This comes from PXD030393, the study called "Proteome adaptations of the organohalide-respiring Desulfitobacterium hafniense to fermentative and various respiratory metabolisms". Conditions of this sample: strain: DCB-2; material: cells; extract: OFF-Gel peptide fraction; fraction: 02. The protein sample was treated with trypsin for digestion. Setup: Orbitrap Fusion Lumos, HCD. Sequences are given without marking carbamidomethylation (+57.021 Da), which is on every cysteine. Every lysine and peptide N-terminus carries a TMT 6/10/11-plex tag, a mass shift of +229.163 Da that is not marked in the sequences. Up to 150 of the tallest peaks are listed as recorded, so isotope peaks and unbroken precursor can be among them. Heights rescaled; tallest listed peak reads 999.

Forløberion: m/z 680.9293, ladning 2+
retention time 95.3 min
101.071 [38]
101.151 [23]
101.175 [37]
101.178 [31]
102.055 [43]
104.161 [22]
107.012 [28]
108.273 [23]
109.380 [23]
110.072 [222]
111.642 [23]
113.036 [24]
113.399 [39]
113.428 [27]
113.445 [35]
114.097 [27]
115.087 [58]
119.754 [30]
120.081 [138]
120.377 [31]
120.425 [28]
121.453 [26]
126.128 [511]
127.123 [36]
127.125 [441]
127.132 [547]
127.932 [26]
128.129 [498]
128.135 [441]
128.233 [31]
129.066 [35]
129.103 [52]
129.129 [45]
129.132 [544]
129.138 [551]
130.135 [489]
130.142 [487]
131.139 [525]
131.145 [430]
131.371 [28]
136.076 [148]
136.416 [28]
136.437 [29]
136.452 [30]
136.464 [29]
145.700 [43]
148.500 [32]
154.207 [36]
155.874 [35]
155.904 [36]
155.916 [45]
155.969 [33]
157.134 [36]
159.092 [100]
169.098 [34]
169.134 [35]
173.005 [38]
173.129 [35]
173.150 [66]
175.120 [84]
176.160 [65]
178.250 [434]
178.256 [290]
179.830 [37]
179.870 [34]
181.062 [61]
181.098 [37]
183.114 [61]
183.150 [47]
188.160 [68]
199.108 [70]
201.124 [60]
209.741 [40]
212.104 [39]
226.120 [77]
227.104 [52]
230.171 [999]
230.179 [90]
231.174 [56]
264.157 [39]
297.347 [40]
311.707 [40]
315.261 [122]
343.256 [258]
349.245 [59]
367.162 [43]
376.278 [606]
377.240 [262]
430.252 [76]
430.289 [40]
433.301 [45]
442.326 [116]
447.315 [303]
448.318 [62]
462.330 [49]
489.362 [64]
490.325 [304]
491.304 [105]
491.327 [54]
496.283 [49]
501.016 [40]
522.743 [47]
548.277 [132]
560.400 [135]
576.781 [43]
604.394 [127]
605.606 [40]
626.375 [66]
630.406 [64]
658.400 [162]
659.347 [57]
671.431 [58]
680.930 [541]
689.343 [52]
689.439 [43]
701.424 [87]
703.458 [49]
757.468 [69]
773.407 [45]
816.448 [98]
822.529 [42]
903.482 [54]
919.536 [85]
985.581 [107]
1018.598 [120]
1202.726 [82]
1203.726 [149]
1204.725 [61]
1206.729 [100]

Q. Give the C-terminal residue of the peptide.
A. It is lysine (K).

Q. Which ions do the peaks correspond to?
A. 102.055 -> imm E, 126.128 -> reporter, 127.123 -> reporter, 127.125 -> reporter, 127.132 -> reporter, 128.129 -> reporter, 128.135 -> reporter, 129.129 -> reporter, 129.132 -> reporter, 129.138 -> reporter, 130.135 -> reporter, 130.142 -> reporter, 131.139 -> reporter, 131.145 -> reporter, 230.171 -> intact tag, 231.174 -> intact tag isotope, 315.261 -> a1, 343.256 -> b1, 376.278 -> y1, 442.326 -> b2, 491.304 -> y2, 604.394 -> y3, 630.406 -> a4, 658.400 -> b4, 680.930 -> p++, 703.458 -> y4, 757.468 -> b5, 919.536 -> y6, 985.581 -> b7, 1018.598 -> y7

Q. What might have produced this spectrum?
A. LVSEVLDK
Estimated confidence: near certain

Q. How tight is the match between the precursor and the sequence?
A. Error in ppm: +4.5 (calculated m/z 680.9262).

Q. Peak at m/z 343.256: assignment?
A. Peak m/z 343.256 -> b1: the first residue (L), charge 1+.

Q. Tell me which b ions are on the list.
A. b1, b2, b4, b5 and b7.

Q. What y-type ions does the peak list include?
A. y1, y2, y3, y4, y6 and y7.